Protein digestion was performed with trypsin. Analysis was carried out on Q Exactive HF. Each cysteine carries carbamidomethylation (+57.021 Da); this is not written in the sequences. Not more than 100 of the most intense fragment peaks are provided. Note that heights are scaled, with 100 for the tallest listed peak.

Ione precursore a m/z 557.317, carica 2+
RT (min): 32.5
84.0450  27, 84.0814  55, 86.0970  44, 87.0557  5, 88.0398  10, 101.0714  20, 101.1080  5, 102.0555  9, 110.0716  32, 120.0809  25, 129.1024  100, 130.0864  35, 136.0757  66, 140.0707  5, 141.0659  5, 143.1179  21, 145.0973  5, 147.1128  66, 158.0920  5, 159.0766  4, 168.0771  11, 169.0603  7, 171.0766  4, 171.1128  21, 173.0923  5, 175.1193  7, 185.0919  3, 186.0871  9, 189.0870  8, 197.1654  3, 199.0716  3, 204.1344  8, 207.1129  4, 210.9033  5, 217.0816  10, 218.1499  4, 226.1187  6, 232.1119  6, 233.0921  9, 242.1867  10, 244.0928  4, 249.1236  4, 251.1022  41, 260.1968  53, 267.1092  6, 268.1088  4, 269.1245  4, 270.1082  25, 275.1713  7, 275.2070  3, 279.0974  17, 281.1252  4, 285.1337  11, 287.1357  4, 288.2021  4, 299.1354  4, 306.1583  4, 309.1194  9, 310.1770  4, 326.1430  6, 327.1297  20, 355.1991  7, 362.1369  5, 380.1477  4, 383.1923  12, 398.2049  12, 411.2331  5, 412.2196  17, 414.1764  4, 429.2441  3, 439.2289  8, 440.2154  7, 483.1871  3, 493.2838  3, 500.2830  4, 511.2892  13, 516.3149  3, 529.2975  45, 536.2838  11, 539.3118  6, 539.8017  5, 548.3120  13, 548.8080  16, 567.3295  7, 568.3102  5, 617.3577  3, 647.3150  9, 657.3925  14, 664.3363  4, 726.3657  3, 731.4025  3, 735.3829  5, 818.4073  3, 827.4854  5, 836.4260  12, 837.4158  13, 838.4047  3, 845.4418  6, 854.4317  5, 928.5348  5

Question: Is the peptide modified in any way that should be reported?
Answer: No modifications to list.

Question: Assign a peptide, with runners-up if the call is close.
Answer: QGTGIKPGDLK
Probability: 99%

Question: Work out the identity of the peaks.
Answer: 84.0450 -> imm(Q-NH3), 84.0814 -> imm(K-NH3), 86.0970 -> imm(L/I), 88.0398 -> imm(D), 101.0714 -> a1, 101.1080 -> imm(K), 129.1024 -> y1-H2O, 130.0864 -> y1-NH3, 147.1128 -> y1, 158.0920 -> a2, 168.0771 -> b2-H2O, 169.0603 -> b2-NH3, 186.0871 -> b2, 242.1867 -> y2-H2O, 260.1968 -> y2, 269.1245 -> b3-H2O, 270.1082 -> b3-NH3, 287.1357 -> b3, 326.1430 -> b4-H2O, 327.1297 -> b4-NH3, 383.1923 -> int PGDL, 398.2049 -> int KPGD, 439.2289 -> b5-H2O, 440.2154 -> b5-NH3, 493.2838 -> y10²⁺, 511.2892 -> y5-H2O, 529.2975 -> y5, 548.3120 -> prec-H2O²⁺, 548.8080 -> prec-NH3²⁺, 567.3295 -> b6-H2O, 568.3102 -> b6-NH3, 657.3925 -> y6, 836.4260 -> b9-H2O, 837.4158 -> b9-NH3, 854.4317 -> b9, 928.5348 -> y9
Probable second peptide in the scan: YDTAQGGFAGK (2+, m/z 557.76): 204.1344 -> y2, 275.1713 -> y3, 279.0974 -> b2, 380.1477 -> b3, 536.2838 -> y6, 664.3363 -> y7, 735.3829 -> y8